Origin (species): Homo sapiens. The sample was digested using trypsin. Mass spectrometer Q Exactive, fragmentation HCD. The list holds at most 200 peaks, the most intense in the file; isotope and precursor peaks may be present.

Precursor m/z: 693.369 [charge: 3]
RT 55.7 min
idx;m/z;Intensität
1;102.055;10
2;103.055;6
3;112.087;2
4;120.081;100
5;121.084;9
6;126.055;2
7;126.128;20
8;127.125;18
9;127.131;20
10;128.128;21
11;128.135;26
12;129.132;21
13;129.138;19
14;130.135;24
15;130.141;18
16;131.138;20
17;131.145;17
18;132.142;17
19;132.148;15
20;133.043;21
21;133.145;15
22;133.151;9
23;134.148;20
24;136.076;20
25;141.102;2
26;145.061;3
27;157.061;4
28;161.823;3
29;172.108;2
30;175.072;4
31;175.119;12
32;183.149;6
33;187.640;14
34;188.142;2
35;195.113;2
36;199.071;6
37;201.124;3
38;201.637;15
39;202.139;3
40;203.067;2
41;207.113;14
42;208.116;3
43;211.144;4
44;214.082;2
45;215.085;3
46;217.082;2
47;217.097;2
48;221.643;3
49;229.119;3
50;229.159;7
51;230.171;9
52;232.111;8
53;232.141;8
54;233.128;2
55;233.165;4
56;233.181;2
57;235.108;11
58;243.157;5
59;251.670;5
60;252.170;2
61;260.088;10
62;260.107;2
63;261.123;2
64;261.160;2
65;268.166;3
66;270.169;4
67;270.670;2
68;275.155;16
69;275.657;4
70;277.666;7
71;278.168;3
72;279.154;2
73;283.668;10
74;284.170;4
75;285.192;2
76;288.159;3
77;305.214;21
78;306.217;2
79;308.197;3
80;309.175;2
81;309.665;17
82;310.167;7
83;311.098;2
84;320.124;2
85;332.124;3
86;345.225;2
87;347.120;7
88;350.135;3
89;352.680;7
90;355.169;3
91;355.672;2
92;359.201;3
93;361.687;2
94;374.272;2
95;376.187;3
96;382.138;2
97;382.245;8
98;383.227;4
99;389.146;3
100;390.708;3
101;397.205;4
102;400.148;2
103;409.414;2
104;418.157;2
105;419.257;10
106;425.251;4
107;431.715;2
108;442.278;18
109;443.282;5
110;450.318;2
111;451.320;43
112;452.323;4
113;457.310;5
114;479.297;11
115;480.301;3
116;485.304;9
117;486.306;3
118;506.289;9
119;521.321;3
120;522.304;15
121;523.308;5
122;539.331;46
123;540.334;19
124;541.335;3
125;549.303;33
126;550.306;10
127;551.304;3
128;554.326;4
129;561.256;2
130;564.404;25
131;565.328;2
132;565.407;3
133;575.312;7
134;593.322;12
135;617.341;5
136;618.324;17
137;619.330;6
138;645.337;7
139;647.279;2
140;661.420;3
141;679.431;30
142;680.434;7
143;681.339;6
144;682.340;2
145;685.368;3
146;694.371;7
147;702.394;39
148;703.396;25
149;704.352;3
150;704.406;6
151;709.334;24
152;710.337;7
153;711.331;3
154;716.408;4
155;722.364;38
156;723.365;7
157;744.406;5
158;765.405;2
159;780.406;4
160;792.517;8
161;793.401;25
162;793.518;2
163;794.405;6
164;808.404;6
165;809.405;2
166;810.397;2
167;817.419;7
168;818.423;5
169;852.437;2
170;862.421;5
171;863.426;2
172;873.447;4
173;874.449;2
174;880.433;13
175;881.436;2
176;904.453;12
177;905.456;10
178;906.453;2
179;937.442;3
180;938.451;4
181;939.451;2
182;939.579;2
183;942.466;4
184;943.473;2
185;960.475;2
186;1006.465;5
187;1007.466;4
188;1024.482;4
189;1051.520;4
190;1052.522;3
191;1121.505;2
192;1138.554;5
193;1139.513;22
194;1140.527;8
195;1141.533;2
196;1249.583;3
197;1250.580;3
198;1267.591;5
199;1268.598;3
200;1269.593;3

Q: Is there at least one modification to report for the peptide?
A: Yes, the following: a TMTpro tag on the N-terminus and a TMTpro tag on K14.

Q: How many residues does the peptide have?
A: Residue count: 14.

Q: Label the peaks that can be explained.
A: 451.320 [y1 +K(tmtpro)], 564.404 [y2 +L], 679.431 [y3 +D], 792.517 [y4 +L], 939.579 [y5 +F], 419.257 [b1 +(tmtpro)-N], 506.289 [b2 +S], 593.322 [b3 +S], 722.364 [b4 +E], 793.401 [b5 +A], 880.433 [b6 +S], 1024.482 [b8 +SG], 1139.513 [b9 +D], 661.420 [y3-H2O], 575.312 [b3-H2O], 704.352 [b4-H2O], 862.421 [b6-H2O], 1121.505 [b9-H2O], 565.328 [a3], 694.371 [a4], 765.405 [a5], 852.437 [a6], 260.088 [int(SGD)], 320.124 [int(GDF)], 347.120 [int(SSGD)], 376.187 [int(DFL)], 102.055 [immonium E], 120.081 [immonium F], 305.214 [cleaved tag], 126.128 [reporter], 127.125 [reporter], 127.131 [reporter], 128.128 [reporter], 128.135 [reporter], 129.132 [reporter], 129.138 [reporter], 130.135 [reporter], 130.141 [reporter], 131.138 [reporter], 131.145 [reporter], 132.142 [reporter], 132.148 [reporter], 133.145 [reporter], 133.151 [reporter], 134.148 [reporter], 121.084 [immonium F M+1], 306.217 [cleaved tag M+1], 452.323 [y1 M+1], 565.407 [y2 M+1], 680.434 [y3 M+1], 723.365 [b4 M+1], 793.518 [y4 M+1], 794.405 [b5 M+1], 863.426 [b6-H2O M+1], 881.436 [b6 M+1]

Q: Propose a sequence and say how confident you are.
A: (tmtpro)-NSSEASSGDFLDLK(tmtpro)
Conf.: confident

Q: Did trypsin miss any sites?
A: None.

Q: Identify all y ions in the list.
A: y1, y2, y3, y4 and y5.

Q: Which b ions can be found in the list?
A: b1, b2, b3, b4, b5, b6, b8 and b9.

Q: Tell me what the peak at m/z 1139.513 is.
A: m/z 1139.513 is assigned as b9, that is, the first 9 residues (NSSEASSGD), charge 1+.